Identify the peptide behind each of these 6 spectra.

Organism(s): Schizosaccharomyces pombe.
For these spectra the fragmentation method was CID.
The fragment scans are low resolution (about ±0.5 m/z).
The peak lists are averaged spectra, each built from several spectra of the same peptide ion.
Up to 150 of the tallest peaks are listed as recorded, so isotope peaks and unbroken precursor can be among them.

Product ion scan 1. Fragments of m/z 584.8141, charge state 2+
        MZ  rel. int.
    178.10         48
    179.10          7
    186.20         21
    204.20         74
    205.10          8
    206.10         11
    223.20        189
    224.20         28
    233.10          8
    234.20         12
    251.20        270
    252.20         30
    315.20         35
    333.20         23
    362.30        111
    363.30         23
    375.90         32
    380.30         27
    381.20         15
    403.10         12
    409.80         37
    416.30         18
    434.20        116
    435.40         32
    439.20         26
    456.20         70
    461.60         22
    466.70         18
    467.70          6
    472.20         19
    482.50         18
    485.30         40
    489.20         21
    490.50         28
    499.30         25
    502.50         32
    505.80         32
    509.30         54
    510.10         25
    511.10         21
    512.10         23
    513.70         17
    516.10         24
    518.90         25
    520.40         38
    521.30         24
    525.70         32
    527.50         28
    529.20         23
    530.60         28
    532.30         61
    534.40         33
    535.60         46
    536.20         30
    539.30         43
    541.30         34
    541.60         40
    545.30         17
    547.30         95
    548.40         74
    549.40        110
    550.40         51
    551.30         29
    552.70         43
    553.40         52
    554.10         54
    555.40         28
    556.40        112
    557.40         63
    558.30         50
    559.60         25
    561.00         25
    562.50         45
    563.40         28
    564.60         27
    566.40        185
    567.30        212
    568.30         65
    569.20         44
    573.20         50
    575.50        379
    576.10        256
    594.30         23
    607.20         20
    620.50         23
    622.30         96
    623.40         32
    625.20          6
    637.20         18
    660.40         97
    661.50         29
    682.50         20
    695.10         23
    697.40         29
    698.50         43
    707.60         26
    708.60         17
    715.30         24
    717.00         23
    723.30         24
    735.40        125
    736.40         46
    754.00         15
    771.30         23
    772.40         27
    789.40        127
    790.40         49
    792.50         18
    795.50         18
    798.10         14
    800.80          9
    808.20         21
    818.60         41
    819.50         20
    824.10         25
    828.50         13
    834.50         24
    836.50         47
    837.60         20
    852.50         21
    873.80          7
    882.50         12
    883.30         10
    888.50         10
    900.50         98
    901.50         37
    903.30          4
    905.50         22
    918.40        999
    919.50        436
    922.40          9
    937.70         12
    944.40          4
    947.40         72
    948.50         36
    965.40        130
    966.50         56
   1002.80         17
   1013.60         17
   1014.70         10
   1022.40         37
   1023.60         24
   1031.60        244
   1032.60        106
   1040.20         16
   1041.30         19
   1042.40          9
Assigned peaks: 204.20 y2, 223.20 a2, 251.20 b2, 315.20 y3-H2O, 333.20 y3, 362.30 b3-H2O, 363.30 b3-H2O M+1, 434.20 y4, 435.40 y4 M+1, 509.30 b4, 547.30 y5, 575.50 precursor-H2O++, 622.30 b5, 623.40 b5 M+1, 660.40 y6, 661.50 y6 M+1, 735.40 b6, 736.40 b6 M+1, 772.40 y7-NH3, 789.40 y7, 790.40 y7 M+1, 836.50 b7, 837.60 b7 M+1, 900.50 y8-H2O, 918.40 y8, 919.50 y8 M+1, 965.40 b8, 966.50 b8 M+1, 1031.60 y9, 1032.60 y9 M+1
Peptide call: HIEEIITEGK 0.99

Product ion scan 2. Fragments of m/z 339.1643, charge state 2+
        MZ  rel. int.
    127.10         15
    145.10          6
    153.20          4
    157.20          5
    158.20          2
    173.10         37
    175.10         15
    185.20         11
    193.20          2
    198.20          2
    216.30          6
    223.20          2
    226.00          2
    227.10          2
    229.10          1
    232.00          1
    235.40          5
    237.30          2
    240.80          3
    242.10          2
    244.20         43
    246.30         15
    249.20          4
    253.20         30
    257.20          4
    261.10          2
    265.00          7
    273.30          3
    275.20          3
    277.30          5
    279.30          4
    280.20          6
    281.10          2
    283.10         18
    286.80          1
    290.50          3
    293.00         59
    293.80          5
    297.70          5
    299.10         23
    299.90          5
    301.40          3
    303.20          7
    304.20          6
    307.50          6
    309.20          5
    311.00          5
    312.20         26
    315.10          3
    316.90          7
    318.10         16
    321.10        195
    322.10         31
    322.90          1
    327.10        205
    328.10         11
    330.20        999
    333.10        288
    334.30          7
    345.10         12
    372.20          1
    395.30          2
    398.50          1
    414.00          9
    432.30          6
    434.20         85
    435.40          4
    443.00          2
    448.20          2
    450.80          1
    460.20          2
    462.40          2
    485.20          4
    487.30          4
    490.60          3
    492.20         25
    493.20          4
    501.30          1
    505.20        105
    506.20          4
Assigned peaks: 173.10 b2, 253.20 y5++, 327.10 b4-H2O, 330.20 precursor-H2O++, 333.10 y3, 434.20 y4, 435.40 y4 M+1, 505.20 y5, 506.20 y5 M+1
Peptide call: GDATSAR 0.99

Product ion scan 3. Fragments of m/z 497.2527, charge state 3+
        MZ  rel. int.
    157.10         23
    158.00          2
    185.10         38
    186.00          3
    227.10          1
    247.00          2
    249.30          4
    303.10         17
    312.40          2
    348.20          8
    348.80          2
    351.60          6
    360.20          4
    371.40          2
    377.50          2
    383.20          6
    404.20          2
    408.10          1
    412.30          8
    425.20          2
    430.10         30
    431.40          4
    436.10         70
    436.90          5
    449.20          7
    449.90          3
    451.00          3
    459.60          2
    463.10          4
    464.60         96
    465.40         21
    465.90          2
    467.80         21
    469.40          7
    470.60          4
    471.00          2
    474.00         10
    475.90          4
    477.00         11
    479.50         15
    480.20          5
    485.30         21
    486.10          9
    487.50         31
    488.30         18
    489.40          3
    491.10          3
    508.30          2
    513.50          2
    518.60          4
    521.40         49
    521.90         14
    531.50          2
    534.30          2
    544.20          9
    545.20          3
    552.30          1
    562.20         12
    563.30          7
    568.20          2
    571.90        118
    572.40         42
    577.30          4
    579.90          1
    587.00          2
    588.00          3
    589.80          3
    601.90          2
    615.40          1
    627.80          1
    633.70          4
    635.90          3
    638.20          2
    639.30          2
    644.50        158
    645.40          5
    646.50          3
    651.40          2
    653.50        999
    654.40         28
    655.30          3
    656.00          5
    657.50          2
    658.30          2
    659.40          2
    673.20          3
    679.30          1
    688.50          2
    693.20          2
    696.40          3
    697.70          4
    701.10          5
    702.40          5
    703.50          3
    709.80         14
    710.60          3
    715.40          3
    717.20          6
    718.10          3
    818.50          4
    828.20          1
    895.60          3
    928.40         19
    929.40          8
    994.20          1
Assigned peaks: 185.10 b2, 436.10 y11+++, 464.60 y8++, 521.40 y9++, 571.90 y10++, 644.50 y11-H2O++, 653.50 y11++
Peptide call: ALYTLPEGFDAHR 0.90

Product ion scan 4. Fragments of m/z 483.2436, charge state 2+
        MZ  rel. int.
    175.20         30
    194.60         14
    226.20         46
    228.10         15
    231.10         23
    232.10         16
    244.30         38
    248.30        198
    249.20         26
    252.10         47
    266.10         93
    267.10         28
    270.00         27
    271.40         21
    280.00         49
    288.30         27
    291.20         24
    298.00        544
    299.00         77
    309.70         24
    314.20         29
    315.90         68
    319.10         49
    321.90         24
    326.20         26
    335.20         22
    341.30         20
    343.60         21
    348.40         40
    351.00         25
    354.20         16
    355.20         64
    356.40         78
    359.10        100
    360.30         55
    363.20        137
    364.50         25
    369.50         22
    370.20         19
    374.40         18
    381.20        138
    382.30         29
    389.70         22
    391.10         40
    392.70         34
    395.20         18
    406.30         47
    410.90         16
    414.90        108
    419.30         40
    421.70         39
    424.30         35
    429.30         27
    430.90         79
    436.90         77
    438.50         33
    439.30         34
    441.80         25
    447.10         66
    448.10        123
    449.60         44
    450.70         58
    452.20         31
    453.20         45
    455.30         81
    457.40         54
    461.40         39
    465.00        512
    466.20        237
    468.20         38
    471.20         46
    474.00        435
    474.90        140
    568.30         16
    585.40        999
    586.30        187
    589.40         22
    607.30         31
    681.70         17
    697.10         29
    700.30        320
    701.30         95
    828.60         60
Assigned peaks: 175.20 y1, 248.30 b2-H2O, 266.10 b2, 359.10 y3, 363.20 b3-H2O, 381.20 b3, 382.30 b3 M+1, 414.90 y7++, 474.00 precursor-H2O++, 585.40 y5, 586.30 y5 M+1, 607.30 b5, 700.30 y6, 701.30 y6 M+1
Peptide call: HKDPESPR 0.99

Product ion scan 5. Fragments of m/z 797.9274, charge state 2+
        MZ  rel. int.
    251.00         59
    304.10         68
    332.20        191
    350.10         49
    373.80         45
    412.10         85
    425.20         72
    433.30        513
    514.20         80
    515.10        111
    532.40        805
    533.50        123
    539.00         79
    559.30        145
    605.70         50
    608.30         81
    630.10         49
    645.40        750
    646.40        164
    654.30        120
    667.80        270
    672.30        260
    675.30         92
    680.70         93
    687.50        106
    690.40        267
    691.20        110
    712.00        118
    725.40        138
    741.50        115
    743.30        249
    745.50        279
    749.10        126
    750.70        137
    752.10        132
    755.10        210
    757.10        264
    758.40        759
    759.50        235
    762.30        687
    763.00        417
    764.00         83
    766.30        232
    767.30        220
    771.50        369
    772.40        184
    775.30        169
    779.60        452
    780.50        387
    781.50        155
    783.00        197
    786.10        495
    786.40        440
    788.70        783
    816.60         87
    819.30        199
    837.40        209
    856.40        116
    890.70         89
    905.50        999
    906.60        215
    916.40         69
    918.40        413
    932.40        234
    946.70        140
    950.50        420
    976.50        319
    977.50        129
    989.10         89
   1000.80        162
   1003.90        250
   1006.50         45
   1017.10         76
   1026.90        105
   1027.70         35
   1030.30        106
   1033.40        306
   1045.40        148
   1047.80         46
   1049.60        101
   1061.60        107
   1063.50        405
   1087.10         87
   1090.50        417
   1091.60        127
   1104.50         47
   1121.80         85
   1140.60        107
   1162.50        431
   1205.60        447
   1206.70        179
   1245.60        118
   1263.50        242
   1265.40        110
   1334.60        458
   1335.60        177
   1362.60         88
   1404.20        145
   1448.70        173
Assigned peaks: 332.20 y3, 433.30 y4, 514.20 y5-H2O, 532.40 y5, 533.50 y5 M+1, 645.40 y6, 646.40 y6 M+1, 667.80 y13++, 672.30 b7-H2O, 690.40 b7, 758.40 y7, 759.50 y7 M+1, 788.70 precursor-H2O++, 819.30 b8-H2O, 837.40 b8, 905.50 y8, 906.60 y8 M+1, 932.40 b9-H2O, 950.50 b9, 976.50 y9, 977.50 y9 M+1, 1033.40 y10, 1045.40 b10-H2O, 1063.50 b10, 1090.50 y11, 1091.60 y11 M+1, 1162.50 b11, 1205.60 y12, 1206.70 y12 M+1, 1245.60 b12-H2O, 1263.50 b12, 1334.60 y13, 1335.60 y13 M+1, 1448.70 b14
Peptide call: FIEDGGAFLIVTGQK 0.99

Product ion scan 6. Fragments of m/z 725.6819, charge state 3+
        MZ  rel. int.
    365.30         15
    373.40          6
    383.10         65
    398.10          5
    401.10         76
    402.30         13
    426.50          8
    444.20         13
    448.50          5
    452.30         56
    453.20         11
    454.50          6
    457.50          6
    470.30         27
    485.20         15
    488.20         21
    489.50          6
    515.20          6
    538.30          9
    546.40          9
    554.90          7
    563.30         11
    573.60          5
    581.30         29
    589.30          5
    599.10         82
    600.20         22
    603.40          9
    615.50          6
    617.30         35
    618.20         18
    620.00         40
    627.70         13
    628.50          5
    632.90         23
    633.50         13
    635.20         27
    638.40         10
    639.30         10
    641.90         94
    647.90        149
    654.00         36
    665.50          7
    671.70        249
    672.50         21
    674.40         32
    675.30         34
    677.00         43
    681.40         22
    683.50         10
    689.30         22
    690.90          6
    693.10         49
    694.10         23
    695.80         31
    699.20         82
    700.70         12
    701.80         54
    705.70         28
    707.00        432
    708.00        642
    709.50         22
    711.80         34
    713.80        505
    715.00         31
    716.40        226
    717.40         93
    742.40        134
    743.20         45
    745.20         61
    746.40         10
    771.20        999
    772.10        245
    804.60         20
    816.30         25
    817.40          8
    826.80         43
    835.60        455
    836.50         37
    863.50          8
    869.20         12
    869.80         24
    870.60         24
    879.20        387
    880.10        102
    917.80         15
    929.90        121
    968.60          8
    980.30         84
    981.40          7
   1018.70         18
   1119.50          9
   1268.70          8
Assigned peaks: 401.10 b4-H2O, 402.30 b4-H2O M+1, 488.20 b5-H2O, 617.30 b6-H2O, 618.20 b6-H2O M+1, 635.20 b6, 647.90 y18-H2O+++, 671.70 y11++, 707.00 y12++, 742.40 y13++, 745.20 b8-H2O, 771.20 y14++, 816.30 b9-H2O, 817.40 b9-H2O M+1, 835.60 y15++, 879.20 y16++, 929.90 y17++, 980.30 y18++
Peptide call: ESTTSEGAAPYIVSEQHNVR 0.99